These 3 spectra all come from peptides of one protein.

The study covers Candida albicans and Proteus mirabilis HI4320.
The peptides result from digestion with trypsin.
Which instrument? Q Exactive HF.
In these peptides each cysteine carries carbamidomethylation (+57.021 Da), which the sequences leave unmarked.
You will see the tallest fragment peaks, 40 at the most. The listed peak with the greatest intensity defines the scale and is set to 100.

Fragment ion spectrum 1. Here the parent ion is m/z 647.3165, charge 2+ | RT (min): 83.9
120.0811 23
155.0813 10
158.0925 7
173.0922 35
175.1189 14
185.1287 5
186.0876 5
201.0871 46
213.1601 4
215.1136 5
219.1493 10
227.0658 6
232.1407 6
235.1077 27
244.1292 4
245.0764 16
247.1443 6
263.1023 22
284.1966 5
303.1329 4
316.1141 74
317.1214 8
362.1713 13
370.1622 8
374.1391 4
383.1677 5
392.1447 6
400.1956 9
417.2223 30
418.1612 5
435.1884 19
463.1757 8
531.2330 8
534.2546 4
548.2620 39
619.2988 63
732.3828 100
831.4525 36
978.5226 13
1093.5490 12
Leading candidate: AEDFVLAMGQGR
Confidence: confident, 99%
Peak assignments:
m/z 732.3828: y7
m/z 316.1141: b3
m/z 619.2988: y6
m/z 201.0871: b2
m/z 548.2620: y5
m/z 831.4525: y8
m/z 173.0922: a2
m/z 417.2223: y4
m/z 235.1077: internal-DF-CO
m/z 120.0811: immonium F
m/z 263.1023: internal-DF
m/z 245.0764: internal-ED
m/z 175.1189: y1
m/z 362.1713: internal-DFV
m/z 978.5226: y9
m/z 1093.5490: y10
m/z 219.1493: internal-FV-CO
m/z 400.1956: y4-NH3
m/z 531.2330: y5-NH3
m/z 158.0925: y1-NH3
m/z 247.1443: internal-FV
m/z 232.1407: y2
m/z 392.1447: internal-EDF
m/z 227.0658: internal-ED-H2O
m/z 185.1287: internal-LA
m/z 215.1136: y2-NH3
m/z 284.1966: internal-VLA
m/z 186.0876: internal-GQ
m/z 213.1601: internal-VL

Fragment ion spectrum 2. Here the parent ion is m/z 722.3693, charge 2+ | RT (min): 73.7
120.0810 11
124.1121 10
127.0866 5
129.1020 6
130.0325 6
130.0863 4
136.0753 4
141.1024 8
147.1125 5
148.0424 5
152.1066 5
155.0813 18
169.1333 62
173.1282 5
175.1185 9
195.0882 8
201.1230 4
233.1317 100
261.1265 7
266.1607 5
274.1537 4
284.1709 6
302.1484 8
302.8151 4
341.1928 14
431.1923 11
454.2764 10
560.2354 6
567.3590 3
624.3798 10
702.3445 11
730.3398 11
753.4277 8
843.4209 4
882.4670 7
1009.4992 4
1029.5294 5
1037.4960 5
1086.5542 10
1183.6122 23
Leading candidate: M[Oxidation]IPGFEEGLIGHK
Confidence: confident, 99%
Peak assignments:
m/z 233.1317: a2
m/z 1183.6122: y11
m/z 155.0813: internal-PG
m/z 341.1928: y3
m/z 120.0810: immonium F
m/z 431.1923: internal-PGFE
m/z 624.3798: y6
m/z 454.2764: y4
m/z 1086.5542: y10
m/z 753.4277: y7
m/z 195.0882: internal-GH
m/z 302.1484: internal-PGF
m/z 882.4670: y8
m/z 261.1265: b2
m/z 284.1709: y2
m/z 560.2354: internal-PGFEE
m/z 129.1020: y1-H2O
m/z 127.0866: internal-PG-CO
m/z 1029.5294: y9
m/z 266.1607: y2-H2O
m/z 147.1125: y1
m/z 130.0863: y1-NH3
m/z 567.3590: y5

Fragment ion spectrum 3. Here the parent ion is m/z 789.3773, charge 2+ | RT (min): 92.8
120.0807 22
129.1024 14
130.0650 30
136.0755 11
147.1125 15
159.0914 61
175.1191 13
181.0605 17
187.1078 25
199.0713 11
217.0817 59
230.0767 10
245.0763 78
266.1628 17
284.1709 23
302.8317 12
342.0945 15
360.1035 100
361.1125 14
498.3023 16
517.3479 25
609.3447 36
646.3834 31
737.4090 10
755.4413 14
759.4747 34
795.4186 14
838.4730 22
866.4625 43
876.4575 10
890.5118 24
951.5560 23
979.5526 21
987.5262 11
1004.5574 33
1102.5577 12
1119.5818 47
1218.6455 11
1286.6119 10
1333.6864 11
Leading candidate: DEDVDNMLETLRK
Confidence: confident, 99%
Peak assignments:
m/z 360.1035: b3
m/z 245.0763: b2
m/z 217.0817: a2
m/z 1119.5818: y9
m/z 759.4747: y6
m/z 1004.5574: y8
m/z 646.3834: y5
m/z 517.3479: y4
m/z 890.5118: y7
m/z 147.1125: y1
m/z 342.0945: b3-H2O
m/z 129.1024: y1-H2O
m/z 1102.5577: y9-NH3
m/z 987.5262: y8-NH3
m/z 1218.6455: y10
m/z 1333.6864: y11
m/z 230.0767: internal-DN

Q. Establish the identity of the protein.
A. Trigger factor (tig, B4EU52, Proteus mirabilis).

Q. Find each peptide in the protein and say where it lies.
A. DEDVDNMLETLRK (134-146), AEDFVLAMGQGR (182-193), MIPGFEEGLIGHK (194-206).

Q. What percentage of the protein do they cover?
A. That is 38 of 434 residues, so 9%.